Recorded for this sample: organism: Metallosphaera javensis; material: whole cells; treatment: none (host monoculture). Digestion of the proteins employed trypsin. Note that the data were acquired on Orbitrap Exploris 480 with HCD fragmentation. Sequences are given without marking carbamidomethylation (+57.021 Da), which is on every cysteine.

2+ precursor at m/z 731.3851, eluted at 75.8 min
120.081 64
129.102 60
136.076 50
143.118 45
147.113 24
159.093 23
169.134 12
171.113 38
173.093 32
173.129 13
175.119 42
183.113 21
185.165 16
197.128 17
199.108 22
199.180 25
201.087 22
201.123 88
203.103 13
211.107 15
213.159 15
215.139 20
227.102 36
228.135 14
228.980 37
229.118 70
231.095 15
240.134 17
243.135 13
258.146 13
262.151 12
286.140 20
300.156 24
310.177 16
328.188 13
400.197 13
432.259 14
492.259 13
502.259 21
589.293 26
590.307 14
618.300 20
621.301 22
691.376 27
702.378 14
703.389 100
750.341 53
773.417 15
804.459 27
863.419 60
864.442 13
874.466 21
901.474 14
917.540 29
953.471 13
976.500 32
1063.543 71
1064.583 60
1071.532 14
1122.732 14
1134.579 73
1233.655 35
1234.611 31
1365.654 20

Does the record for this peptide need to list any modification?
None to report.

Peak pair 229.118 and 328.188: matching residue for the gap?
Between the peaks lies a gap of 99.070, matching valine (V), for which the residue mass is 99.068.

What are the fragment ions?
175.119 -> y1+, 201.123 -> a2+, 211.107 -> b2-H2O+, 229.118 -> b2+, 240.134 -> VAS-H2O internal, 258.146 -> VAS internal, 262.151 -> y2+, 310.177 -> b3-H2O+, 328.188 -> b3+, 492.259 -> y4+, 621.301 -> y5+, 750.341 -> y6+, 863.419 -> y7+, 976.500 -> y8+, 1063.543 -> y9+, 1134.579 -> y10+, 1233.655 -> y11+

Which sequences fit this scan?
1) EVVASLLEEVMSR - very high, 99%
Likely co-fragmented peptide: IGEILGLHEDQLTALSTPER (3+, m/z 731.39): 171.113 -> b2+, 300.156 -> b3+, 502.259 -> y4+, 589.293 -> y5+, 702.378 -> y6+, 773.417 -> y7+, 874.466 -> y8+